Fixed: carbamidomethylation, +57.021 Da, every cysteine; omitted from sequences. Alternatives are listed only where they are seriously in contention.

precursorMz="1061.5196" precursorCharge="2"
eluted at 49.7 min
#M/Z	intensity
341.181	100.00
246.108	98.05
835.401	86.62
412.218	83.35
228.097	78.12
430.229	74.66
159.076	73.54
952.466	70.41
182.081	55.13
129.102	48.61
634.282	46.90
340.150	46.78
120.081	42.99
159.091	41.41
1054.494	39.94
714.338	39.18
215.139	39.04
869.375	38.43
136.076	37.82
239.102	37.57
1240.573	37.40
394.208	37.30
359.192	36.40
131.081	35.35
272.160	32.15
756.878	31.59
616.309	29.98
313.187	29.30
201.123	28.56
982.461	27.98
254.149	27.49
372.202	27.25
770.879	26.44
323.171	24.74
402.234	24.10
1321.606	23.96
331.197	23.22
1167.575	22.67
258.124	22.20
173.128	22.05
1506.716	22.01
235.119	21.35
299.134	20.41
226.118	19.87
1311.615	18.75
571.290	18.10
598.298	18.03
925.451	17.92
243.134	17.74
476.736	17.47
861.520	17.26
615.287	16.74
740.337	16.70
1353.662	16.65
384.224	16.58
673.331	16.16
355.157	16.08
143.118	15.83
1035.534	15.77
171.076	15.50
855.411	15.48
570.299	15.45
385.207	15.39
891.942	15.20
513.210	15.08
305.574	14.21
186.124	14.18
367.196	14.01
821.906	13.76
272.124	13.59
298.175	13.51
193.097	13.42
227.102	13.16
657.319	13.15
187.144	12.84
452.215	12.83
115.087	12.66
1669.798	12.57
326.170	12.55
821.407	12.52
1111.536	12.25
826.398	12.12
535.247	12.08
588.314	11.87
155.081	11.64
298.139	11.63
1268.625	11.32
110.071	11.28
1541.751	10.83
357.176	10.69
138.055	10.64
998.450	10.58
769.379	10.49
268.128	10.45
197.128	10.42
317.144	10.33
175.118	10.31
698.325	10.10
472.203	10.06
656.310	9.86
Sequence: SASLAWGKPHYDGGLEITGY - firm, 99%
PTMs: none
Chemical formula: C97H140N24O30
Cleavages seen: 15 of 19
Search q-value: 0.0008
Source protein: Titin (Ttn, A2ASS6)
Species: Mus musculus
Precursor neutral mass: 2121.025 Da
Specificity: one end was not made by the enzyme
Order not shown by the fragments: S1-A2, P9-H10, Y11-D12
Annotation:
* 341.181 = b4-H2O
* 246.108 = b3
* 835.401 = b16^2
* 412.218 = b5-H2O
* 228.097 = b3-H2O
* 430.229 = b5
* 159.076 = b2
* 182.081 = y1
* 340.150 = y3
* 159.091 = immonium W
* 714.338 = b14^2
* 215.139 = int(IT)
* 136.076 = immonium Y
* 239.102 = y2
* 359.192 = b4
* 131.081 = a2
* 272.160 = int(ASL)
* 616.309 = b6
* 201.123 = int(SL)
* 254.149 = int(ASL-H2O)
* 372.202 = int(WGK)
* 770.879 = b15^2
* 402.234 = a5
* 1321.606 = y12
* 331.197 = a4
* 258.124 = int(AW)
* 173.128 = int(SL-CO)
* 1506.716 = y14
* 235.119 = int(PH)
* 598.298 = b6-H2O
* 243.134 = int(LE)
* 673.331 = b7
* 1035.534 = b10
* 891.942 = b17^2
* 513.210 = int(PHYD)
* 186.124 = int(GK)
* 657.319 = b12^2
* 187.144 = int(IT-CO)
* 1669.798 = b16
* 826.398 = b16-H2O^2
* 588.314 = a6
* 110.071 = immonium H
* 357.176 = int(GGLE)
* 197.128 = int(IT-H2O)

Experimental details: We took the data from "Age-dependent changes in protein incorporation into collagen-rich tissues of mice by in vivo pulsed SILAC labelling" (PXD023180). Taxonomy: Mus musculus. Conditions of this sample: treatment: pulsed SILAC heavy lysine diet. The protein sample was treated with trypsin for digestion. Precursors were fragmented using HCD.